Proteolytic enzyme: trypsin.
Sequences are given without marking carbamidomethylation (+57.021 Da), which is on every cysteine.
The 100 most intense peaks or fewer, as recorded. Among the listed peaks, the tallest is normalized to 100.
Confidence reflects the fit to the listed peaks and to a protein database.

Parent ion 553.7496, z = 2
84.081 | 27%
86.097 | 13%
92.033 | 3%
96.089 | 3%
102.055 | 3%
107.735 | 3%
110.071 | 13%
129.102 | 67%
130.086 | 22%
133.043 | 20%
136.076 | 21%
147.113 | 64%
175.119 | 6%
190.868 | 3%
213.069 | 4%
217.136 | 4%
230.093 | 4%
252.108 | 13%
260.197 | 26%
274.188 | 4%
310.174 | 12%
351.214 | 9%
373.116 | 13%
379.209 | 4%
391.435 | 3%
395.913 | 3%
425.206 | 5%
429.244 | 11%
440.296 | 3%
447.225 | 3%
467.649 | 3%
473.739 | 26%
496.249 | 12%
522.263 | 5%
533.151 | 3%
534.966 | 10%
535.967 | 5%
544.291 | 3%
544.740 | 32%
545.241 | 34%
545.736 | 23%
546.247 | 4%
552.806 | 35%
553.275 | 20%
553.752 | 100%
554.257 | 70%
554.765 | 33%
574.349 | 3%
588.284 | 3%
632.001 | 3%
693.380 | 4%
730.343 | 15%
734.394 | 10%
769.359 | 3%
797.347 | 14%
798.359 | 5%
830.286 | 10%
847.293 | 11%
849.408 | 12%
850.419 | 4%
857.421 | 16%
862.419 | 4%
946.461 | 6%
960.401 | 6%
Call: CPDCGKEIK 65% or CPDCGKELK 30%
Measured neutral mass: 1105.485 Da
Interpreted peaks for the leading candidate: 84.081 -> immonium K-NH3 | 86.097 -> immonium L/I | 102.055 -> immonium E | 129.102 -> y_1-H2O | 130.086 -> y_1-NH3 | 133.043 -> a_1 | 147.113 -> y_1 | 230.093 -> a_2 | 260.197 -> y_2 | 373.116 -> b_3 | 425.206 -> y_7^2+ | 473.739 -> y_8^2+ | 533.151 -> b_4 | 544.740 -> precursor-H2O^2+ | 545.241 -> precursor-NH3^2+ | 553.752 -> precursor^2+ | 554.257 -> precursor^2+ 13C | 574.349 -> y_5 | 734.394 -> y_6 | 830.286 -> b_7-NH3 | 847.293 -> b_7 | 849.408 -> y_7 | 946.461 -> y_8 | 960.401 -> b_8